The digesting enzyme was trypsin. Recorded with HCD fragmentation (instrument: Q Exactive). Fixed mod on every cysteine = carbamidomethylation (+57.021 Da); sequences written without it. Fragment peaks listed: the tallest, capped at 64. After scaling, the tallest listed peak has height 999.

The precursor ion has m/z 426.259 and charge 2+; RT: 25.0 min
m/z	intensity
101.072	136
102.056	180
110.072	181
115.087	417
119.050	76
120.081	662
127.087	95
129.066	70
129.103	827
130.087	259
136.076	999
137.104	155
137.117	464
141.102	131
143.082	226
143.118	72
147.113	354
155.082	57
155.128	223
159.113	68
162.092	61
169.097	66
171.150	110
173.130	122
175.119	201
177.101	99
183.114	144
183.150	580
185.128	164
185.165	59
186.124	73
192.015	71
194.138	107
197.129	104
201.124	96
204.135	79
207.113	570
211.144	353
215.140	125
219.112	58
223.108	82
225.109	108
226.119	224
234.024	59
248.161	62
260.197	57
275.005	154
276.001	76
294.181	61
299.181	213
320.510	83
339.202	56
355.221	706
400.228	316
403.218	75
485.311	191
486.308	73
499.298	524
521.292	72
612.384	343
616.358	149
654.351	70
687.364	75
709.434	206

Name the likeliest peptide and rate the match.
#1 AAPLVTSGK[Label:13C(6)15N(2)] - 99%

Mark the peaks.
{"155.128": "y1", "299.181": "y3", "400.228": "y4", "499.298": "y5", "612.384": "y6", "709.434": "y7", "355.221": "y7^2", "143.082": "b2", "137.117": "y1-H2O", "194.138": "y2-H2O", "115.087": "a2"}

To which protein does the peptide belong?
Ubiquitin-associated protein 2 (UBAP2, Q5T6F2, Homo sapiens), residues 784 to 792.